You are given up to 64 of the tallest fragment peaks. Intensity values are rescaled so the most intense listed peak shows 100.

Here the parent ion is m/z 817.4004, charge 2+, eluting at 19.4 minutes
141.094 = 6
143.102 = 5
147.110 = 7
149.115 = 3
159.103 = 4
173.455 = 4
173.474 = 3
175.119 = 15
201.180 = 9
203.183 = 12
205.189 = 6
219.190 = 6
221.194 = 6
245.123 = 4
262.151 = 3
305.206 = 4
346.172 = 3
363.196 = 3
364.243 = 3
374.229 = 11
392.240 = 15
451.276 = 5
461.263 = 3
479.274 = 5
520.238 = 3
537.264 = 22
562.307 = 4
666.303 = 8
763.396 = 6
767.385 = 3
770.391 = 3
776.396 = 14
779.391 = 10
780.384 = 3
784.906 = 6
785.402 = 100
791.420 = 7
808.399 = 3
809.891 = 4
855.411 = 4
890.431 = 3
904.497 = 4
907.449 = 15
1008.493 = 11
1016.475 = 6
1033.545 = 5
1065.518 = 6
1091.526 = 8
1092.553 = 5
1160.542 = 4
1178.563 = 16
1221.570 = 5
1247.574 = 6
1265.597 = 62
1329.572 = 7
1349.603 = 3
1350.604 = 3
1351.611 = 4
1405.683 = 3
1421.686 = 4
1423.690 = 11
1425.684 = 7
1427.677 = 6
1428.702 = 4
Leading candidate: [+304.2054]-SSM[+15.9949]TQLESSTSR
Reliability: 99%
Modified residues: an iTRAQ 8-plex tag on the N-terminus and oxidation on M3 | Calculated monoisotopic mass: 1632.7932 Da | Mass error: -4.2 ppm | Explained intensity: 50% | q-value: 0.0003 | Precursor neutral mass: 1632.786 Da
Assigned peaks: y1 at 175.119, y2 at 262.151, y3 at 363.196, y5 at 537.264, y6 at 666.303, y7 at 779.391, y8 at 907.449, y9 at 1008.493, b1 at 392.240, b2 at 479.274, b5 at 855.411, y2-NH3 at 245.123, y3-NH3 at 346.172, y5-NH3 at 520.238, y8-NH3 at 890.431, y10-CH4SO at 1091.526, y11-CH4SO at 1178.563, b2-H2O at 461.263, b5-CH4SO at 791.420, b6-CH4SO at 904.497, b7-CH4SO at 1033.545, a1 at 364.243, a2 at 451.276, precursor-CH4SO++ at 785.402, precursor-H2O++ at 808.399

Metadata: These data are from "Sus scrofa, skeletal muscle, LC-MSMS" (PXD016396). Source organism: Sus scrofa domesticus. Sample details: run type: fraction series; strain: Duroc x Landrace x Large White crossbred; material: longissimus dorsi skeletal muscle; multiplexed diets: control (1.31% lysine), lysine deficiency (0.83% lysine), lysine rescue, pooled reference; fraction: 8. Proteins were cut into peptides with trypsin. The mass spectrometer used was Orbitrap Fusion, with HCD as the fragmentation method.